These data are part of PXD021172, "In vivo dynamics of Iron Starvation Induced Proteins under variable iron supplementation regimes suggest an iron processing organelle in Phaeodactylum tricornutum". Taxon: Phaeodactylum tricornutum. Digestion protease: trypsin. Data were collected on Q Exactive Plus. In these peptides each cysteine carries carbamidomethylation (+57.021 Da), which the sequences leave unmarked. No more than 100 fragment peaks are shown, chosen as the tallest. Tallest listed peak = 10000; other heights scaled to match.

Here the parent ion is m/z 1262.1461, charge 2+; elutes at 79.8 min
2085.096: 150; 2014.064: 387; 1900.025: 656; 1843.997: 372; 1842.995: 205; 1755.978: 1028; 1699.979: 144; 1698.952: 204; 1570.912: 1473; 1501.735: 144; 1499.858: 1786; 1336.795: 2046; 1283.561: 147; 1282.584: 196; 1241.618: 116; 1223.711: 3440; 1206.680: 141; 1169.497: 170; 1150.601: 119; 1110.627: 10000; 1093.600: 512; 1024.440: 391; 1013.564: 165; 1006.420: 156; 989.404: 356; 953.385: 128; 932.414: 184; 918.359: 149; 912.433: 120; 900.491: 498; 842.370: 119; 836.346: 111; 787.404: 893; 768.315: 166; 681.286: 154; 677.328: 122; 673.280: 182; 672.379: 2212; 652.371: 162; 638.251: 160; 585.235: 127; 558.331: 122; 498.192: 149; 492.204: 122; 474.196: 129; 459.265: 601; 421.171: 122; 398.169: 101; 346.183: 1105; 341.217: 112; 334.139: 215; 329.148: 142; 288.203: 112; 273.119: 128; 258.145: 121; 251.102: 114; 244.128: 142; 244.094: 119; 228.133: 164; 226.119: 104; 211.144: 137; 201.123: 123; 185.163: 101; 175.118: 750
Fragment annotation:
- y1, 175.118
- y3, 346.183
- y4, 459.265
- y5, 558.331
- y6, 672.379
- y7, 787.404
- y8, 900.491
- y9, 1013.564
- y10, 1110.627
- y11, 1223.711
- y12, 1336.795
- y13, 1499.858
- y14, 1570.912
- y15, 1698.952
- y16, 1755.978
- y17, 1842.995
- y18, 1900.025
- y19, 2014.064
- y20, 2085.096
- b7, 681.286
- b8, 768.315
- b10, 953.385
- b11, 1024.440
- y10-17, 1093.600
- y11-17, 1206.680
- b3-18, 334.139
- b4-18, 421.171
- b5-18, 492.204
- b11-18, 1006.420
- b12-18, 1169.497
- b13-18, 1282.584
- b13-17, 1283.561
- IP internal, 211.144
- YS internal, 251.102
- SAN internal, 273.119
- DNV internal, 329.148
- PLLDNV internal, 652.371
- y17 iso1, 1843.997
Putative IDs:
1) STYSANGSGQAYIIPLLDNVIGNR	very high
Calculated monoisotopic mass: 2522.2765 Da
Protein: Uncharacterized protein (PTTT1_LOCUS34366, A0A8J9X942)
Measured neutral mass: 2522.278 Da
Residues whose order the peaks leave open: S1-S4, G22-N23